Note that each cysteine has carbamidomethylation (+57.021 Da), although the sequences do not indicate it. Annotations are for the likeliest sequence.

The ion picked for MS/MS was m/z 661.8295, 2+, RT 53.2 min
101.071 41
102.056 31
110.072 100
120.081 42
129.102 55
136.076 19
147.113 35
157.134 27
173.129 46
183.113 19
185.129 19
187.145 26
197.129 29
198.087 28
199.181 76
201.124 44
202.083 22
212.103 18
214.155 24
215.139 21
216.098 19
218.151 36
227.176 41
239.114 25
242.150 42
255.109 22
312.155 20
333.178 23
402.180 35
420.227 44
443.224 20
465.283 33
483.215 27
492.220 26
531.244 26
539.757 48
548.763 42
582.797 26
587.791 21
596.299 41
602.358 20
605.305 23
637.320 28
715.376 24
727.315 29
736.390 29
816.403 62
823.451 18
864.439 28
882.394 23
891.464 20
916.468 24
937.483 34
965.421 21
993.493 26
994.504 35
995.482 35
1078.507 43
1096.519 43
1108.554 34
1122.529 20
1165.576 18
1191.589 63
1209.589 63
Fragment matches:
129.10 y1-H2O
173.13 a2
201.12 b2
120.08 Imm-F
101.07 Imm-Q
147.11 y1
102.06 Imm-E
736.39 y6
637.32 y5
864.44 y7
993.49 y8
312.16 b3-H2O
1122.53 y9
183.11 b2-H2O
Shortlist:
1. LSEEQVDDLFK	0.99
Elemental formula: C58H91N13O22; Calculated mass: 1321.6402 Da; Observed mass: 1321.644 Da; Order not fixed by the main ion series: L1-S2, D7-F10

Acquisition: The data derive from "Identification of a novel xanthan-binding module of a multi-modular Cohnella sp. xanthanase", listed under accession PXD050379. The sample under study is from Cohnella sp. Conditions of this sample: strain: 56 VKM B-36720; genome: JAZDQE000000000; material: culture supernatant (secretome); extract: in-gel tryptic digest. The enzyme used for digestion was trypsin. These are HCD spectra acquired on Q Exactive HF.